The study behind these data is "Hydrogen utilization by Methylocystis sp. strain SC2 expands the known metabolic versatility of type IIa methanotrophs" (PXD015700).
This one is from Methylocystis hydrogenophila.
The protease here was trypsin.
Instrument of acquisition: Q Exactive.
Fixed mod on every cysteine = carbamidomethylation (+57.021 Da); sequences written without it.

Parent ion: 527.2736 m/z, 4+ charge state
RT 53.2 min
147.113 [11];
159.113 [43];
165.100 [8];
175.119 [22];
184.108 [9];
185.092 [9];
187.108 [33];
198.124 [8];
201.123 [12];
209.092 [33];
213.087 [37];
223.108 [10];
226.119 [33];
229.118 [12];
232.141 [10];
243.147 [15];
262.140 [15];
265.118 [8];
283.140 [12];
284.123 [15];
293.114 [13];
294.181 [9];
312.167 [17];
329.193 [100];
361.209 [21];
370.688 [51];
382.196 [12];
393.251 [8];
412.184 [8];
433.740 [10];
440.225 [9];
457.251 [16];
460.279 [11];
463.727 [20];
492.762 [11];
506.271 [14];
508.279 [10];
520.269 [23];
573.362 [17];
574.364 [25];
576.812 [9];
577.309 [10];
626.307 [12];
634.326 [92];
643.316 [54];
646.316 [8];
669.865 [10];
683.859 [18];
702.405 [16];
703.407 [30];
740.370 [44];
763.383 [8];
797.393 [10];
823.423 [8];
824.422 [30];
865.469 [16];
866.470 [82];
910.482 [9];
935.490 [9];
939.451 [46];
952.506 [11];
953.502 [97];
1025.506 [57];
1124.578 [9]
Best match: NKPNATHYLIDVPDAQPGR
Estimated probability: 99%
Monoisotopic mass: 2105.0654 Da
Precursor mass error: -0.1 ppm
Neutral mass: 2105.065 Da
Stretches of unproven order: N1-K2, P3-H7, D14-A15
Fragment annotation: 165.100 y3++ | 175.119 y1 | 226.119 b2-NH3 | 232.141 y2 | 243.147 b2 | 283.140 int(PNA) | 284.123 int(PDA) | 312.167 y3-NH3 | 329.193 y3 | 370.688 y7++ | 382.196 b7++ | 412.184 int(PDAQ) | 440.225 y4-NH3 | 457.251 y4 | 463.727 b8++ | 520.269 b9++ | 576.812 b10++ | 577.309 b10++ isotope | 634.326 b11++ | 643.316 y6 | 683.859 b12++ | 740.370 y7 | 763.383 b7
Probably co-isolated: VSYELVVDK (2+), giving 147.113 y1 | 187.108 b2 | 262.140 y2 | 361.209 y3 | 460.279 y4 | 573.362 y5 | 702.405 y6 | 865.469 y7